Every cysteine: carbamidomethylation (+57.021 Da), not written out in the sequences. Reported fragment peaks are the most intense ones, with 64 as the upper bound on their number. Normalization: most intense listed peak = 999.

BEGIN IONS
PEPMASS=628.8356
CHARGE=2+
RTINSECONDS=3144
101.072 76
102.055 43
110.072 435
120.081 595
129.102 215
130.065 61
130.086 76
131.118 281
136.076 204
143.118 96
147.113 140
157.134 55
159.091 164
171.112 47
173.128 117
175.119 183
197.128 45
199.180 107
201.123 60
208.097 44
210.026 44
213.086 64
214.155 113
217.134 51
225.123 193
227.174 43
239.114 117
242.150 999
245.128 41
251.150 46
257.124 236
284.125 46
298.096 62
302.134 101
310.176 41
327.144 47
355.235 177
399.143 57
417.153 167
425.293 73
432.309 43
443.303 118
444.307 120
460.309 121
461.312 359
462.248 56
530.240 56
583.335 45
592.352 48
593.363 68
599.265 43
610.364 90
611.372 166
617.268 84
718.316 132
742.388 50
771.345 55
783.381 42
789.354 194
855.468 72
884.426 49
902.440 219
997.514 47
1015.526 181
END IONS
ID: IQIIATSLCHT - 99%
Mods: only the fixed ones
Calculated monoisotopic mass: 1255.6595 Da
Mass error: -2.2 ppm
Share of listed intensity explained: 49%
Species: Homo sapiens
Precursor neutral mass: 1255.657 Da
Order taken from the database: I1-Q2, H10-T11
Labelled peaks:
  101.07 imm(Q)
  102.06 y1-H2O+
  110.07 imm(H)
  173.13 internal-SL-CO
  199.18 internal-II-CO
  201.12 internal-SL
  214.16 a2+
  225.12 b2-NH3+
  227.17 internal-II
  239.11 y2-H2O+
  242.15 b2+
  257.12 y2+
  298.10 internal-CH
  355.24 b3+
  399.14 y3-H2O+
  417.15 y3+
  530.24 y4+
  599.27 y5-H2O+
  617.27 y5+
  718.32 y6+
  771.35 y7-H2O+
  789.35 y7+
  884.43 y8-H2O+
  902.44 y8+
  997.51 y9-H2O+
  1015.53 y9+

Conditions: The origin of the sample is Homo sapiens. The sample: material: liver tissue; method: LC-MS/MS, Q Exactive HF. The technique used to fragment the peptides was HCD.